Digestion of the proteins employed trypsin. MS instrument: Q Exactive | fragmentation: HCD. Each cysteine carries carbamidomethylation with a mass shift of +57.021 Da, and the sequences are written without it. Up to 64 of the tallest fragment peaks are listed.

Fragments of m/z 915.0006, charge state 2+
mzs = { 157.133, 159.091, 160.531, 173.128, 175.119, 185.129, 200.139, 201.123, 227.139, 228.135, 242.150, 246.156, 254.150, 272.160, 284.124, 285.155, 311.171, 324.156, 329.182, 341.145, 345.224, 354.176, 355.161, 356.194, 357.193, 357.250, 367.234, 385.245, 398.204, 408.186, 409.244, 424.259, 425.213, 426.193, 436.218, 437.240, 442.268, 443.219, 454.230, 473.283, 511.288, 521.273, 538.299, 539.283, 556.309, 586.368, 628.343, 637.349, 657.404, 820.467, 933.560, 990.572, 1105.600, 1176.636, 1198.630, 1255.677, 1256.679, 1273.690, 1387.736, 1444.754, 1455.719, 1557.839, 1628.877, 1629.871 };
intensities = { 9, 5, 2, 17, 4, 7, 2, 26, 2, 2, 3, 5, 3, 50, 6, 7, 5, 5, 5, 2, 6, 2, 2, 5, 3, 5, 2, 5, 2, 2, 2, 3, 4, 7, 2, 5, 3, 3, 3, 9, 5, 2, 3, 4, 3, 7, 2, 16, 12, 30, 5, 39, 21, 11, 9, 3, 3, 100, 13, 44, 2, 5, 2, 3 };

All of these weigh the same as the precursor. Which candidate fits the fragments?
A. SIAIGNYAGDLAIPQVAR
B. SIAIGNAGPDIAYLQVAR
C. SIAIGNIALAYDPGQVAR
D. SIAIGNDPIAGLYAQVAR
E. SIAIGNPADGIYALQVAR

Answer: E
For the b and y ions, the match counts are 15 for A, 18 for B, 15 for C, 16 for D and 22 for E.

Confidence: 99%
Fragment matches:
157.133 → IA-CO internal
173.128 → a2
175.119 → y1
185.129 → IA internal
200.139 → QV-CO internal
201.123 → b2
228.135 → QV internal
242.150 → LQ internal
246.156 → y2
254.150 → b3-H2O
272.160 → b3
284.124 → PAD internal
285.155 → IGN internal
341.145 → PADG internal
345.224 → y3
356.194 → AIGN internal
357.250 → a4
367.234 → b4-H2O
385.245 → b4
424.259 → b5-H2O
442.268 → b5
454.230 → PADGI internal
473.283 → y4
538.299 → b6-H2O
539.283 → b6-NH3
556.309 → b6
586.368 → y5
628.343 → y12-H2O²⁺
637.349 → y12²⁺
657.404 → y6
820.467 → y7
933.560 → y8
990.572 → y9
1105.600 → y10
1176.636 → y11
1255.677 → y12-H2O
1256.679 → y12-H2O M+1
1273.690 → y12
1387.736 → y13
1444.754 → y14
1557.839 → y15
1628.877 → y16
1629.871 → y16 M+1